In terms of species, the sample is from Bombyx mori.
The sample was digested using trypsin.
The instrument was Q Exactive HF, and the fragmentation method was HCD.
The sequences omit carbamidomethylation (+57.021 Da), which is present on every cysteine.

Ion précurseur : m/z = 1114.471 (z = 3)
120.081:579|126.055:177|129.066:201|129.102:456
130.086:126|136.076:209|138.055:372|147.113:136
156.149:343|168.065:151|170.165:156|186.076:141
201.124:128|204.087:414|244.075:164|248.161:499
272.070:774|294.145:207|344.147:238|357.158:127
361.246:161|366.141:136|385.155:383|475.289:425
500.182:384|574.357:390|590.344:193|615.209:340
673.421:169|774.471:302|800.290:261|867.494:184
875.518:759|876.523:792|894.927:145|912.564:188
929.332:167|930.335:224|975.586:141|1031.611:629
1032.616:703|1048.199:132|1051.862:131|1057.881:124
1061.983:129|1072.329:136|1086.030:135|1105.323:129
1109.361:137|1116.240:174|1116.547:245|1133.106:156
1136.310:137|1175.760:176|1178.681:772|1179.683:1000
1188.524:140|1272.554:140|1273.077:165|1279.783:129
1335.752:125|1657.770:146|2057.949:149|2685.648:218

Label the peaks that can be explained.
imm. F: 120.081
y_1-H2O: 129.102
y_1-NH3: 130.086
y_1: 147.113
int. VT: 201.124
a_2: 244.075
y_2: 248.161
b_2: 272.070
int. LDD: 344.147
a_3: 357.158
y_3: 361.246
b_3: 385.155
y_4: 475.289
b_4: 500.182
y_5: 574.357
b_5: 615.209
y_6: 673.421
y_7: 774.471
b_7: 800.290
y_8: 875.518
y_8 13C: 876.523
b_8: 929.332
y_10: 1031.611
y_10 13C: 1032.616
y_11: 1178.681
y_11 13C: 1179.683

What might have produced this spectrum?
(-17.03)-QCLDDGQEDDDDEDDGSDGVFGVTTVVNITK
Confidence in the match: near certain, 99%